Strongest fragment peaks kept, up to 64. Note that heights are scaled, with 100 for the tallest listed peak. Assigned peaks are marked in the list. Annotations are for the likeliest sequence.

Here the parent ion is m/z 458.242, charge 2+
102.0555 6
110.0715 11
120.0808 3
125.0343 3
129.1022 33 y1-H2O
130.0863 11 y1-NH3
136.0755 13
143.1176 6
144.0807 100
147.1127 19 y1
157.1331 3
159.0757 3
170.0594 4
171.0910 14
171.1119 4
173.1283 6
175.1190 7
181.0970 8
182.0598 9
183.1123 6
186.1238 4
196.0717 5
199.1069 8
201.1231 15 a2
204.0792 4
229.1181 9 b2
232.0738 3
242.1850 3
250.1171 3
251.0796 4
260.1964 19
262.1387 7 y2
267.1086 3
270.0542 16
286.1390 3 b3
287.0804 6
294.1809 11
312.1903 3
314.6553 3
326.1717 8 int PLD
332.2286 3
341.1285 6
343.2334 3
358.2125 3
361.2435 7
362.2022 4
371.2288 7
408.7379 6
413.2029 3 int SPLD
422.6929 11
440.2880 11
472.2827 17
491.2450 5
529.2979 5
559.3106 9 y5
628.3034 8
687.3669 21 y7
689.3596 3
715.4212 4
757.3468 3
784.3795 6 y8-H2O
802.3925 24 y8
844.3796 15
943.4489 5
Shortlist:
#1 IDGASPLDK (firm)
PTMs: none
Molecular formula: C39H66N10O15
Share of listed intensity explained: 28%
Protein: Alcohol dehydrogenase 1 (Adh1, P00329)
Location: 161-169
Observed mass: 914.469 Da
Order taken from the database: S5-L7

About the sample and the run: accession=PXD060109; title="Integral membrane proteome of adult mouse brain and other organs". Organism(s): Mus musculus. Experimental condition: genotype: wild type; material: lung; extract: integral membrane fraction (carbonate-extracted); time: adult. Enzyme: trypsin.